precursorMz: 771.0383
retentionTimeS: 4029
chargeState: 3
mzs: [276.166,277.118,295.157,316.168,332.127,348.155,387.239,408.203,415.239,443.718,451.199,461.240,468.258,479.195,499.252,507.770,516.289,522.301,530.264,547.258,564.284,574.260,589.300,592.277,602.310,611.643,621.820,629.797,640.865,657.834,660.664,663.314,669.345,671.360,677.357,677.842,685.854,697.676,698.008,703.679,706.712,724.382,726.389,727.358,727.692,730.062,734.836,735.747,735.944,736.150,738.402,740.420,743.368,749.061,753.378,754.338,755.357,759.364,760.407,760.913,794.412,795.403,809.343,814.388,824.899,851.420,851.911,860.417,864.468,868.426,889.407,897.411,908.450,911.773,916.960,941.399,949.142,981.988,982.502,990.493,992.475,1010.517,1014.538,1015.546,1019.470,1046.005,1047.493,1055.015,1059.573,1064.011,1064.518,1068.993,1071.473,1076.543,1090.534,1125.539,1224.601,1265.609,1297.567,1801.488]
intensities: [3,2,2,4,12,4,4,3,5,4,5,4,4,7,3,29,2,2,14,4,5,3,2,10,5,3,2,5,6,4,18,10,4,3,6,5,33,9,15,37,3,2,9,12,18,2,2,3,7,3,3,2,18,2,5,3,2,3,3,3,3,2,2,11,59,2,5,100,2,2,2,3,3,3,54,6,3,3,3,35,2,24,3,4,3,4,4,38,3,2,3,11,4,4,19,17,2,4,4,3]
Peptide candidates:
1. MAEFLAYDQIDKAPEERER (secure)
Modifications: none
Chemical formula: C100H155N27O34S
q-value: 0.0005
Annotation: 277.118 (internal EF), 295.157 (y4++), 332.127 (b3+), 348.155 (internal AEF), 408.203 (y6++), 443.718 (y7++), 451.199 (a4+), 461.240 (internal AEFL), 479.195 (b4+), 499.252 (y8-NH3++), 507.770 (y8++), 564.284 (a5+), 589.300 (y4+), 592.277 (b5+), 621.820 (y10++), 660.664 (y16+++), 663.314 (b6+), 685.854 (y11++), 703.679 (y17+++), 727.358 (y18+++), 727.692 (y18+++ isotope), 743.368 (y12++), 824.899 (y13++), 851.420 (y14-H2O++), 851.911 (y14-NH3++), 860.417 (y14++), 868.426 (y7-H2O+), 908.450 (y15-NH3++), 916.960 (y15++), 941.399 (b8+), 981.988 (y16-NH3++), 990.493 (y16++), 1014.538 (y8+), 1046.005 (y17-H2O++), 1055.015 (y17++), 1068.993 (b18++), 1090.534 (y18++), 1297.567 (b11+)

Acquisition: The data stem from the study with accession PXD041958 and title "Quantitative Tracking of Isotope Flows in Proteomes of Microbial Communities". Experimental condition: organism: acid mine drainage microbial community; material: biofilm; time: time point 0; setting: laboratory bioreactor, 40 °C, aerobic. Protease for the digest: trypsin. Instrument and fragmentation method: LTQ Orbitrap Velos, CID.